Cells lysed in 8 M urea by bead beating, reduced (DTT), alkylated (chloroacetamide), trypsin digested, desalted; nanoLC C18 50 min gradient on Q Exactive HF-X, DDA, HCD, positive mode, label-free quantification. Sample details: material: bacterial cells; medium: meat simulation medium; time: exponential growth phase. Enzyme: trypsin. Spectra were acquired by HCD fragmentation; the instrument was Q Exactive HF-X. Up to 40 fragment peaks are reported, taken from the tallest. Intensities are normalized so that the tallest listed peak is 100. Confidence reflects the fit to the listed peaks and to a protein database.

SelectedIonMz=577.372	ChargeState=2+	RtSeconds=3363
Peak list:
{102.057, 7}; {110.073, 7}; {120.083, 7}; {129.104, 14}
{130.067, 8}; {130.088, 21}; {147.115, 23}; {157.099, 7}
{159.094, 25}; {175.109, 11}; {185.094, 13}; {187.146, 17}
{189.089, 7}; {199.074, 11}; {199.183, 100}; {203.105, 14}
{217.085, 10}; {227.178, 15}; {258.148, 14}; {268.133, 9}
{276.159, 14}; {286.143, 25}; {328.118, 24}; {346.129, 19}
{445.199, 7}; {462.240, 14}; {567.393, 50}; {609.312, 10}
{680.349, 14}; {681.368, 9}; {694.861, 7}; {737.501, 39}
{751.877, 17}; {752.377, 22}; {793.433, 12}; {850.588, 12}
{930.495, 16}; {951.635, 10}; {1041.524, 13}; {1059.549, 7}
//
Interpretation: TTTIGLPPILK (confident, 99%)
Modified residues: none
Monoisotopic mass: 1152.7118 Da
Matched intensity: 36%
Bond coverage: 5 of 10
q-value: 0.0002
Protein: LysR family transcriptional regulator (KII88_06135, A0AB35G0J4)
Location: 91-101
Taxon: Leuconostoc gelidum
Stretches of unproven order: G5-L6, P7-L10
Matched peaks: 567.393 -> y5 | 737.501 -> y7 | 286.143 -> b3-18 | 147.115 -> y1 | 130.088 -> y1-17 | 129.104 -> y1-18 | 203.105 -> b2 | 276.159 -> a3 | 185.094 -> b2-18 | 850.588 -> y8 | 175.109 -> a2 | 951.635 -> y9
Likely interfering peptide: LIDTEVQHLAFWEK [z=3] - 227.178 -> b2 | 462.240 -> y3 | 609.312 -> y4 | 680.349 -> y5 | 793.433 -> y6 | 930.495 -> y7